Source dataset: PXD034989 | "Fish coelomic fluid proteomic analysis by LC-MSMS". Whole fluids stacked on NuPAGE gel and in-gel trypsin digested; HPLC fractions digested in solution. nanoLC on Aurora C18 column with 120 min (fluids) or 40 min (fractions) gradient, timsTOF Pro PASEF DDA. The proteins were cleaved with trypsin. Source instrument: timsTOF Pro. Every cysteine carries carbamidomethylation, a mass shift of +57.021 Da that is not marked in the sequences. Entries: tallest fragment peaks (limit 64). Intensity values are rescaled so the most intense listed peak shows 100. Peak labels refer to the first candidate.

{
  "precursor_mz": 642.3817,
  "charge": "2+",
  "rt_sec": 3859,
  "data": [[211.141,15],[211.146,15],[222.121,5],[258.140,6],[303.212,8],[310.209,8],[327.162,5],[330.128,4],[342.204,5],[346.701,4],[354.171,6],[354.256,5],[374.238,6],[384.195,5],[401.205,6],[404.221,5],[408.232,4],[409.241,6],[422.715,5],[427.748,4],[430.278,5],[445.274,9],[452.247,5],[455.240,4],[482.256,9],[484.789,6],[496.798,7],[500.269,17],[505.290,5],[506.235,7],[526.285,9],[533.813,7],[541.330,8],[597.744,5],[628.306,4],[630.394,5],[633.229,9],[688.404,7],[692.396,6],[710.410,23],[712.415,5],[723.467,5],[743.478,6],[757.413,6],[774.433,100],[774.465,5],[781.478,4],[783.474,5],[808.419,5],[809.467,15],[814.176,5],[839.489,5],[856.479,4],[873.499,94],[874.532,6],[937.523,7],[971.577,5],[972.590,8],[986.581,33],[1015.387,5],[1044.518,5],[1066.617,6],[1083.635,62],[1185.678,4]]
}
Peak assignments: y3 +VQK (374.238), y4 +A (445.274), y7 +SEL (774.433), y8 +V (873.499), y9 +L (986.581), y10 +P (1083.635), b8 (839.489), y2-NH3 (258.140), y5-NH3 (541.330), y8-NH3 (856.479), y9-H2O 2+ (484.789), y10-NH3 (1066.617), y10-NH3 2+ (533.813), internal VPL (310.209), internal PLVSE (526.285)
Sequences that fit: {"TVPLVSELAVQK": 0.99}
Elemental formula: C58H102N14O18 | Calculated mass: 1282.7497 Da | Observed mass: 1282.749 Da | Stretches of unproven order: T1-V2, S6-L8, V10-K12